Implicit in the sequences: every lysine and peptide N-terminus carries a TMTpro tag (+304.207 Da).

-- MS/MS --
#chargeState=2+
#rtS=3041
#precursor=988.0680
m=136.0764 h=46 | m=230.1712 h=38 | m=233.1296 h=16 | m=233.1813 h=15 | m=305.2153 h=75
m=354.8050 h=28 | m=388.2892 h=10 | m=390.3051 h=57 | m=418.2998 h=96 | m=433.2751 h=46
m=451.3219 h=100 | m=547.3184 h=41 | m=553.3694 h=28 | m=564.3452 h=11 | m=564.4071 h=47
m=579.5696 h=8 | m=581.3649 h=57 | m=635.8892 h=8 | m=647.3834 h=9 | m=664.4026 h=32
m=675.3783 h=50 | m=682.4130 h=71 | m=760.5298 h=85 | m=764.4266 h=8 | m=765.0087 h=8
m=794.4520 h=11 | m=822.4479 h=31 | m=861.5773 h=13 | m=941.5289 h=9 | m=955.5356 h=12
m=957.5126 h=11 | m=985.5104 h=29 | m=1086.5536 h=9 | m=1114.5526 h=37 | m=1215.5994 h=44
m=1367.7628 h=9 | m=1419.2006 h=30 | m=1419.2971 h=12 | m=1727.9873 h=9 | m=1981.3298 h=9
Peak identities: 136.08 immonium Y; 305.22 tag ion; 433.28 b1; 451.32 y1; 547.32 b2; 564.41 y2; 647.38 a3; 675.38 b3; 760.53 y4; 794.45 a4; 822.45 b4; 861.58 y5; 957.51 a5; 985.51 b5; 1086.55 a6; 1114.55 b6; 1215.60 b7
Plausible peptides:
- QNQFYETPVIK [0.99]
Modified residues: only the fixed ones
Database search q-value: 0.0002
Stretches of unproven order: P8-V9

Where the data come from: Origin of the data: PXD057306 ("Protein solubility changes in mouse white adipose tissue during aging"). This sample is of Mus musculus origin. Experimental condition: run type: fraction series; material: white adipose tissue; fraction: basic pH reverse phase fraction 34. The protease here was trypsin. Fragmentation: HCD; instrument: Q Exactive HF.